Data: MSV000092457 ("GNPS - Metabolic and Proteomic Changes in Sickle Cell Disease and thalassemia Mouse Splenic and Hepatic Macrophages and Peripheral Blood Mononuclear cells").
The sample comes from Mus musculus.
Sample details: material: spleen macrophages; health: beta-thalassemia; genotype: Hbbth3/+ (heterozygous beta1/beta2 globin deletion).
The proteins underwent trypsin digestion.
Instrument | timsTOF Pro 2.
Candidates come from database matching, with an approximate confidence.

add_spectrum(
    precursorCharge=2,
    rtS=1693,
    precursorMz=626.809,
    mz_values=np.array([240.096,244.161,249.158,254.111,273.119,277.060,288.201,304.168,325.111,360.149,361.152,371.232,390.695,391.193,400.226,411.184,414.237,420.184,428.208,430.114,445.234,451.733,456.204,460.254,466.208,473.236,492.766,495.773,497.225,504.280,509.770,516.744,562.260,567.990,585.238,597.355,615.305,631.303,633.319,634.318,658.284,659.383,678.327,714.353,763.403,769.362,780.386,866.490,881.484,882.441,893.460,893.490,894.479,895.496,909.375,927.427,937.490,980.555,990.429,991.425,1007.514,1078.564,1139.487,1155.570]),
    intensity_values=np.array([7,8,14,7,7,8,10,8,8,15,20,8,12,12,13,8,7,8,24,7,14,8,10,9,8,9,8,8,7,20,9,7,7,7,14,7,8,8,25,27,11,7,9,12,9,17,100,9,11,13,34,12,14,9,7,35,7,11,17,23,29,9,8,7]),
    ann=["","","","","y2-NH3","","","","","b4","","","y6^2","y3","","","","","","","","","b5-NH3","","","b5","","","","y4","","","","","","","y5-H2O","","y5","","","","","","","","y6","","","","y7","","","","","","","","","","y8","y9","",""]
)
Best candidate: SSANLFEITDR
Probability correct: 0.99
PTMs: none
Chemical formula: C53H85N15O20
Calculated mass: 1251.6095 Da
Explained intensity: 34%
Order taken from the database: T9-R11